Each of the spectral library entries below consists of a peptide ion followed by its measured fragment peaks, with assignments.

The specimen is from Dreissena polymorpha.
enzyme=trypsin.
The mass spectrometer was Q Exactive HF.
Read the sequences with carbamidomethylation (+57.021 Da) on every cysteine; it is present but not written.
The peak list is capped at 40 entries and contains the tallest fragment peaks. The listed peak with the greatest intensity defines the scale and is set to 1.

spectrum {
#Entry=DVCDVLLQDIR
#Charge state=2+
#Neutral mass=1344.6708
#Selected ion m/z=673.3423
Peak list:
(110.071,0.06); (120.081,0.13); (127.087,0.08); (129.102,0.16); (133.043,0.45) <imm C(cam)>
(136.076,0.14); (158.092,0.05) <y1-NH3+>; (175.119,0.33) <y1+>; (185.055,0.10); (185.092,0.05)
(185.164,0.05) <int. VL-CO>; (187.108,0.76) <a2+>; (199.180,0.06) <int. LL-CO>; (201.123,0.05); (212.102,0.05)
(213.160,0.05) <int. VL>; (215.102,0.21) <b2+>; (227.174,0.06) <int. LL>; (230.059,0.07); (248.069,0.06) <int. CD-CO>
(276.064,0.62) <int. CD>; (288.203,1.00) <y2+>; (328.187,0.06) <int. DVL>; (330.165,0.08); (347.138,0.09) <a3+>
(357.175,0.05) <int. LQD>; (375.133,0.40) <b3+>; (403.230,0.10) <y3+>; (490.161,0.21) <b4+>; (514.264,0.06) <y4-NH3+>
(531.288,0.21) <y4+>; (644.372,0.46) <y5+>; (754.456,0.12); (755.458,0.15); (757.457,0.70) <y6+>
(856.525,0.33) <y7+>; (902.530,0.07); (971.551,0.32) <y8+>; (1035.567,0.05); (1131.582,0.30) <y9+>
}
Est. probability: 99%